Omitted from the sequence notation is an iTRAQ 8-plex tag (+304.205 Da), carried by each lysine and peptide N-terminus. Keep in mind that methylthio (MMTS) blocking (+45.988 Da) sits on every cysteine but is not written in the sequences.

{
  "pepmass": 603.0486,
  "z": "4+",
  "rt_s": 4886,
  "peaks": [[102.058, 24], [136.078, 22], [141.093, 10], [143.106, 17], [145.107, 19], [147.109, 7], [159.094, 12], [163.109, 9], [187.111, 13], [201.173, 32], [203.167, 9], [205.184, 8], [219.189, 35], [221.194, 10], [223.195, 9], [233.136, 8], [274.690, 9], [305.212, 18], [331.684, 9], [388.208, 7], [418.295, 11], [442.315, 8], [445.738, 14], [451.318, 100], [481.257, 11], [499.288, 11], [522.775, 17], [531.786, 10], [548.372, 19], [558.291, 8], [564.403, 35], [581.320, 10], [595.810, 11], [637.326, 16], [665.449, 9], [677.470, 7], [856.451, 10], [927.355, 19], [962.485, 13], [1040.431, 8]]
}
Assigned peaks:
imm Y	136.078
cleaved tag	305.212
b3++	331.684
b5++	445.738
y1+	451.318
b6++	481.257
b7-H2O++	522.775
b7++	531.786
b8-H2O++	558.291
y2+	564.403
b9++	595.810
b10-H2O++	637.326
Candidates, best first:
1. GHYLN(deam)ATAGTCEEM(ox)IK [95%]
Mods: deamidation on N5 and oxidation on M14 | Bond coverage: 7 of 15 | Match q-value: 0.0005 | Observed mass: 2408.165 Da

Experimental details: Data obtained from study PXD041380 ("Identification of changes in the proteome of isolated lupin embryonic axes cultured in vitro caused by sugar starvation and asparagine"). The study's record names Lupinus albus and Lupinus mutabilis. The sample was digested using trypsin. Mass spectrometer: Q Exactive.